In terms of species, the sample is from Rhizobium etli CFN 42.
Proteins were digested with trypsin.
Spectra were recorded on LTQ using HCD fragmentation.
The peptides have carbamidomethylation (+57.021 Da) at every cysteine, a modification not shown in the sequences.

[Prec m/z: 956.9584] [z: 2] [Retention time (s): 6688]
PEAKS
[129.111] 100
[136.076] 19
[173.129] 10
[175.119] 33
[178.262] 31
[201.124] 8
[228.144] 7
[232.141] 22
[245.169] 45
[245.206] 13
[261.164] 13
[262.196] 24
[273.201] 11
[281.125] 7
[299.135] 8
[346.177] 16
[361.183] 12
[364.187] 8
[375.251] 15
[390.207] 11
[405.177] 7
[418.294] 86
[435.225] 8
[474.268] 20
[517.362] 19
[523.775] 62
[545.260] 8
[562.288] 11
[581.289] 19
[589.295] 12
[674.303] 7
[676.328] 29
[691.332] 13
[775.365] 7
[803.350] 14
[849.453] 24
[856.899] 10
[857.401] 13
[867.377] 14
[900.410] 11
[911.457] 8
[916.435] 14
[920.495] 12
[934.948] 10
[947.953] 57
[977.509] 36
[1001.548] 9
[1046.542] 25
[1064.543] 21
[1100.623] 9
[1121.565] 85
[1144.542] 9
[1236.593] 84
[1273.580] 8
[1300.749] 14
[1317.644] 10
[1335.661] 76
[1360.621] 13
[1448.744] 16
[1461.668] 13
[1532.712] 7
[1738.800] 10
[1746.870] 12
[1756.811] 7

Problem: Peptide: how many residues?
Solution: Residue count: 16.

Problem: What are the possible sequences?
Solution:
1. ISYATSEDLLEEACRR (99%)

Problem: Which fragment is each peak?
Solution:
136.08,Imm-Y
173.13,a2+
175.12,y1+
201.12,b2+
346.18,b3-H2O+
364.19,b3+
435.23,b4+
523.78,y8++
545.26,y4-NH3+
562.29,y4+
581.29,y9++
674.30,y5-NH3+
691.33,y5+
775.37,y13++
803.35,y6-NH3+
856.90,y14++
857.40,y14++ isotope
867.38,b8+
900.41,y15++
916.44,y7-NH3+
947.95,precursor-H2O++
1046.54,y8+
1144.54,y9-NH3+
1273.58,y10-NH3+
1360.62,y11-NH3+
1461.67,y12-NH3+
1532.71,y13-NH3+
1738.80,b15+

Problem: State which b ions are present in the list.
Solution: b2, b3, b4, b8 and b15.